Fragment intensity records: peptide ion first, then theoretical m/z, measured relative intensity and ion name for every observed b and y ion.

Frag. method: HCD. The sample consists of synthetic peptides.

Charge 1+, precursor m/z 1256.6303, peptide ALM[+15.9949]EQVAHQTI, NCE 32
132.102, 5 "y1"; 332.164, 14 "b3"; 361.208, 12 "y3"; 461.206, 8 "b4"; 498.267, 100 "y4"; 569.304, 60 "y5"
589.265, 17 "b5"; 668.373, 15 "y6"; 688.333, 24 "b6"; 759.371, 22 "b7"; 796.431, 8 "y7"; 896.429, 52 "b8"
925.474, 9 "y8"; 1024.488, 51 "b9"; 1125.536, 17 "b10"

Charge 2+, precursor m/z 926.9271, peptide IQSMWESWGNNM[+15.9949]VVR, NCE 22
175.119, 29 "y1"; 242.150, 43 "b2"; 274.187, 14 "y2"; 329.182, 29 "b3"; 373.256, 7 "y3"; 460.222, 14 "b4"
634.334, 14 "y5"; 646.302, 21 "b5"; 697.320, 7 "y11^2+"; 748.377, 21 "y6"; 775.344, 36 "b6"; 805.398, 100 "y7"
806.356, 50 "y13^2+"; 862.376, 21 "b7"; 870.385, 14 "y14^2+"; 991.478, 50 "y8"; 1048.456, 21 "b8"; 1078.510, 79 "y9"
1207.552, 50 "y10"; 1393.632, 29 "y11"; 1611.704, 21 "y13"

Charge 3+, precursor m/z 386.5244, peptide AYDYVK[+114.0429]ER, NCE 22
175.119, 10 "y1"; 235.108, 28 "b2"; 273.653, 13 "y3^2+"; 304.162, 32 "y2"; 323.188, 23 "y4^2+"; 350.135, 22 "b3"
404.719, 26 "y5^2+"; 462.233, 47 "y6^2+"; 513.198, 6 "b4"; 543.764, 26 "y7^2+"; 546.299, 100 "y3"; 645.368, 71 "y4"
808.431, 15 "y5"; 923.458, 5 "y6"

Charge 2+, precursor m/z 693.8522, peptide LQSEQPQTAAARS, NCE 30
242.150, 38 "b2"; 262.151, 2 "y2"; 329.182, 9 "b3"; 333.188, 5 "y3"; 401.214, 5 "y8^2+"; 404.225, 8 "y4"
458.225, 8 "b4"; 465.244, 2 "y9^2+"; 475.262, 11 "y5"; 576.310, 7 "y6"; 586.283, 8 "b5"; 637.310, 4 "y12^2+"
704.369, 3 "y7"; 801.421, 100 "y8"; 912.442, 4 "b8"; 929.480, 20 "y9"; 1058.522, 11 "y10"; 1145.555, 57 "y11"